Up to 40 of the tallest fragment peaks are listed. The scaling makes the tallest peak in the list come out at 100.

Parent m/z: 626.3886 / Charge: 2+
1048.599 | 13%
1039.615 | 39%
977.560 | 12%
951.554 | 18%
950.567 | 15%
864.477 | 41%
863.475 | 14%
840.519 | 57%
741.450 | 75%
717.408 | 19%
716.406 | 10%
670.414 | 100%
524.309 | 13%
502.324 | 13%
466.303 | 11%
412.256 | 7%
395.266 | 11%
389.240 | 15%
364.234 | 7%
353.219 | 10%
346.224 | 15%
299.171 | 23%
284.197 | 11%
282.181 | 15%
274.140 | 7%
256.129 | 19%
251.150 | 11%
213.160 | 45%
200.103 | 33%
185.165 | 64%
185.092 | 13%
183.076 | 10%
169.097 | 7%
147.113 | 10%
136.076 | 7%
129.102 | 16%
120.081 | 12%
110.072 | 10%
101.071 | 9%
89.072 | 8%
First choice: LVAQVAPALLEK
Confidence: 99%
Molecular formula: C58H102N14O16
Monoisotopic mass: 1250.7598 Da
Precursor error: +2.3 ppm
Backbone bonds with an ion: 8 of 11
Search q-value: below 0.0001
Order taken from the database: L1-V2, P7-A8, L10-E11
Peak labels:
101.071 → Q immonium
129.102 → y1-H2O
147.113 → y1
169.097 → int. AP
185.165 → a2
200.103 → int. AQ
213.160 → b2
282.181 → int. PAL
284.197 → b3
299.171 → int. VAQ
353.219 → int. APAL
389.240 → y3
395.266 → int. PALL
412.256 → b4
502.324 → y4
524.309 → int. PALLE
670.414 → y6
741.450 → y7
840.519 → y8
950.567 → y9-H2O
951.554 → y9-NH3
1039.615 → y10

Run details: The proteins underwent trypsin digestion. Instrument | Q Exactive.